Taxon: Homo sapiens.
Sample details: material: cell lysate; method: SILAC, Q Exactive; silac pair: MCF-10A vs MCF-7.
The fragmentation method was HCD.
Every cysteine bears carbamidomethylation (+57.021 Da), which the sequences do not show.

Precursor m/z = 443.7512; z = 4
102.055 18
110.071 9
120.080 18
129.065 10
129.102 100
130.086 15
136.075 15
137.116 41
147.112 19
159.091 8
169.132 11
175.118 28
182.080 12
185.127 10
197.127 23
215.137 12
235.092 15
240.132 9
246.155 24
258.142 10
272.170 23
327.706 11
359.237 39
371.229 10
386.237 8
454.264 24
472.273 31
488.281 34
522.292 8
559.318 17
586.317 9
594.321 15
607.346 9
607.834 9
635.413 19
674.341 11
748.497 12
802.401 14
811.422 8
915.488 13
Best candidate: KELTIGSKLQDAEIAR
Confidence: 99%
Modified residues: none
Elemental formula: C76H134N22O26
Calculated mass: 1770.9840 Da
Backbone bonds with an ion: 13 of 15
Species: Homo sapiens
Observed mass: 1770.976 Da
Matched peaks: 102.06 imm. E; 175.12 y1; 185.13 int(IA); 197.13 int(LT-H2O); 215.14 int(LT); 240.13 b2-H2O; 246.16 y2; 258.14 b2; 359.24 y3; 371.23 b3; 386.24 int(IGSK); 454.26 b4-H2O; 472.27 b4; 488.28 y4; 522.29 y9++; 559.32 y5; 594.32 y11++; 607.35 b11++; 674.34 y6; 802.40 y7; 915.49 y8